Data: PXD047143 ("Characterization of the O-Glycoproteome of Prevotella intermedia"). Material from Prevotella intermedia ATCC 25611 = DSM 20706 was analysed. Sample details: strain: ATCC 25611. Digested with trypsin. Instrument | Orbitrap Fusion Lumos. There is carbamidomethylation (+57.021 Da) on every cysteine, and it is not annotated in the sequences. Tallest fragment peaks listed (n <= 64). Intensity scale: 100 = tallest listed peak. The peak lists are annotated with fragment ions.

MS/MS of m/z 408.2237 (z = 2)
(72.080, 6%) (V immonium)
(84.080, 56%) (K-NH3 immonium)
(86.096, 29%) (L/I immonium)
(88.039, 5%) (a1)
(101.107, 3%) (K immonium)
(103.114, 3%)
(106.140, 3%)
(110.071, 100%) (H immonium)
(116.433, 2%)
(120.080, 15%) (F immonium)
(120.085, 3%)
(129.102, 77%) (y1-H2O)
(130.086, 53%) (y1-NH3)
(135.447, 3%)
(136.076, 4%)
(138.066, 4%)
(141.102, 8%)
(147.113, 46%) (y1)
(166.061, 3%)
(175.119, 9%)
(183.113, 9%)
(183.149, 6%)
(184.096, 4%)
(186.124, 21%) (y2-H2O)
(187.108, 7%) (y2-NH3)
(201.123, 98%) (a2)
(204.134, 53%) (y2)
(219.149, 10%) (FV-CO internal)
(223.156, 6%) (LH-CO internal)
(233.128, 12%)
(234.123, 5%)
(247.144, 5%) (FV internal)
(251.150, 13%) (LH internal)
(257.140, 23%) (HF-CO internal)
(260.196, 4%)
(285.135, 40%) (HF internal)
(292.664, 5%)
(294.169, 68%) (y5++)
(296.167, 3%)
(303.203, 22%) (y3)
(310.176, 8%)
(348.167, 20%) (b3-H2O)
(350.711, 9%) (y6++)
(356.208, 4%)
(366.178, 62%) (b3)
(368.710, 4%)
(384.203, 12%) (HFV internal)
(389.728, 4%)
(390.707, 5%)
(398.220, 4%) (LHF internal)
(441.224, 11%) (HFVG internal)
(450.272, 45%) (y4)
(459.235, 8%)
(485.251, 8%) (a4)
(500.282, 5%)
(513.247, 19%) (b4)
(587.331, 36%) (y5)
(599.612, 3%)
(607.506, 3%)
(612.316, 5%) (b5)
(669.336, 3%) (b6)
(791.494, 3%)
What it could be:
1. DLHFVGK (99%)
Formula: C38H58N10O10; Mass error: -1.1 ppm; Matched intensity: 88%; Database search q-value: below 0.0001; Neutral mass: 814.433 Da